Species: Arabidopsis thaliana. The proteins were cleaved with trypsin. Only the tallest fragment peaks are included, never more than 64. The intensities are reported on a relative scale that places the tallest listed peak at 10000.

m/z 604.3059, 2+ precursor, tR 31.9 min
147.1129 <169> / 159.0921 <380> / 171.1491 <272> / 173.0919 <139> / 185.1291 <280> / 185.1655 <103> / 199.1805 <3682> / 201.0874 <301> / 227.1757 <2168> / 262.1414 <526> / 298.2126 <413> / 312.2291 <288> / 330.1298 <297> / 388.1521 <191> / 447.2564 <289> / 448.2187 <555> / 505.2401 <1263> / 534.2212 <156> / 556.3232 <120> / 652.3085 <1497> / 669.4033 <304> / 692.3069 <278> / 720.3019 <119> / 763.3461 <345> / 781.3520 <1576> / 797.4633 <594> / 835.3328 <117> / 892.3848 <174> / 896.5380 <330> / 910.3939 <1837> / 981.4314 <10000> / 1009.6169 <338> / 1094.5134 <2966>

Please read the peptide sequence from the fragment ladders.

The precursor, m/z 604.3059 with charge state 2+, has neutral mass 1206.597 Da.

In the y series, reading runs from the C-terminus and begins at water plus a proton (19.018):
y1 147.1129: +128.0951 = K
y2 262.1414: +115.0285 = D
y3 448.2187: +186.0773 = W
y4 505.2401: +57.0214 = G
y5 652.3085: +147.0684 = F
y6 781.3520: +129.0435 = E
y7 910.3939: +129.0419 = E
y8 981.4314: +71.0375 = A
y9 1094.5134: +113.0820 = L/I
Remainder from the last y ion to MH+: 113.09 = L/I

The b series is read from the N-terminus and starts from a proton (1.007):
b2 227.1757: +226.1684 = tentatively L/I + L/I
b3 298.2126: +71.0369 = A

ILAEEFGWDK is the matched peptide, and its calculated mass is 1206.592 Da. The steps do not tell L from I, so the letters chosen there are not shown by the ladders.

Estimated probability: 0.99
Peak labels:
  147.1129 y(1)
  262.1414 y(2)
  448.2187 y(3)
  505.2401 y(4)
  652.3085 y(5)
  781.3520 y(6)
  910.3939 y(7)
  981.4314 y(8)
  1094.5134 y(9)
  227.1757 b(2)
  298.2126 b(3)
  763.3461 y(6)-H2O
  892.3848 y(7)-H2O
  199.1805 a(2)
  173.0919 int. AE-CO
  185.1291 int. LA
  201.0874 int. AE
  330.1298 int. AEE
  159.0921 imm. W
Further peaks fit a co-eluting peptide: VVLVQIVNPAR, charge 2, m/z 604.38; its peaks: b(3) 312.2291, y(5) 556.3232, y(6) 669.4033, y(7) 797.4633, y(9) 1009.6169